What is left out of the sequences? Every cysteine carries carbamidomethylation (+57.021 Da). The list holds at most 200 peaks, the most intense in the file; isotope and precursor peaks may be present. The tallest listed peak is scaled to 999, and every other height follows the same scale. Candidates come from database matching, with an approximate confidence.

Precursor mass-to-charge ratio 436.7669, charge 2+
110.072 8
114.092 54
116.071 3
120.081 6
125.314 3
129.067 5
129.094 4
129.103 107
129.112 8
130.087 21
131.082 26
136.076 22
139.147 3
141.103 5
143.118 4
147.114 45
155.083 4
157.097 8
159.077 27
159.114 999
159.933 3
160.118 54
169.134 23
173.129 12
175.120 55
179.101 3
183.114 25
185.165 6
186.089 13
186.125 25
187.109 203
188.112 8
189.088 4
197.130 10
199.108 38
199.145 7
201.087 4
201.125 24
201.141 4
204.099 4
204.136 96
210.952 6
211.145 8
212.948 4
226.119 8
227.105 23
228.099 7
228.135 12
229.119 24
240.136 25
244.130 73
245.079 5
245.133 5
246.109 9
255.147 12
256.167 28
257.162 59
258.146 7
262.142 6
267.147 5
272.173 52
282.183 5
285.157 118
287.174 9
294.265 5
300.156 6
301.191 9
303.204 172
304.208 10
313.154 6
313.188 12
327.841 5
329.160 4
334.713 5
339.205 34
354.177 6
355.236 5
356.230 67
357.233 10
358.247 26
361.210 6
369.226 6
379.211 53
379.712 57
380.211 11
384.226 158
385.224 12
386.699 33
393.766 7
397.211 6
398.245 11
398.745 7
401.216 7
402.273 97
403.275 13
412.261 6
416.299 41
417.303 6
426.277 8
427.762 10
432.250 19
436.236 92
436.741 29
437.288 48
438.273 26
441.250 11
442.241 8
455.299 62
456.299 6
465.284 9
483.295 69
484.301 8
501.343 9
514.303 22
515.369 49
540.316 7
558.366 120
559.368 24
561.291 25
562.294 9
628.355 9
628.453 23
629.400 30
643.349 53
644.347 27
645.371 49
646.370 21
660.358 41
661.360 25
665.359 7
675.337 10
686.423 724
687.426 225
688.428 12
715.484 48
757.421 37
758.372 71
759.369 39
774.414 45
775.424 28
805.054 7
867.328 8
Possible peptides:
- SVGAGVVVGK [0.99]
Mods: none
Theoretical neutral mass: 871.5127 Da
Explained intensity: 59%
Bond coverage: 8 of 9
Protein match: Protocadherin alpha-9 (PCDHA9, Q9Y5H5)
Protein positions: 584-593
Residues whose order the peaks leave open: S1-V2
Marked peaks: {"129.067": "internal GA", "129.103": "y1-H2O", "130.087": "y1-NH3", "147.114": "y1", "157.097": "internal VG", "159.114": "a2", "160.118": "a2+i", "186.089": "internal GAG", "186.125": "y2-H2O", "187.109": "b2", "188.112": "b2+i", "199.145": "internal VV", "204.136": "y2", "226.119": "b3-H2O", "228.135": "internal VGA", "244.130": "b3", "245.133": "b3+i", "256.167": "internal GVV", "285.157": "internal VGAG", "303.204": "y3", "304.208": "y3+i", "354.177": "b5-H2O", "355.236": "internal GVVV", "402.273": "y4", "403.275": "y4+i", "427.762": "p-H2O²⁺", "501.343": "y5", "558.366": "y6", "559.368": "y6+i", "629.400": "y7", "686.423": "y8", "687.426": "y8+i", "688.428": "y8+2i"}
Further peaks fit a co-eluting peptide: IPVEAVDK [z=2] - b2 211.145, y2 262.142, y3 361.210, y4 432.250, y5 561.291, y6 660.358

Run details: Material from Homo sapiens was analysed. Enzyme: trypsin. Spectra were acquired by HCD fragmentation.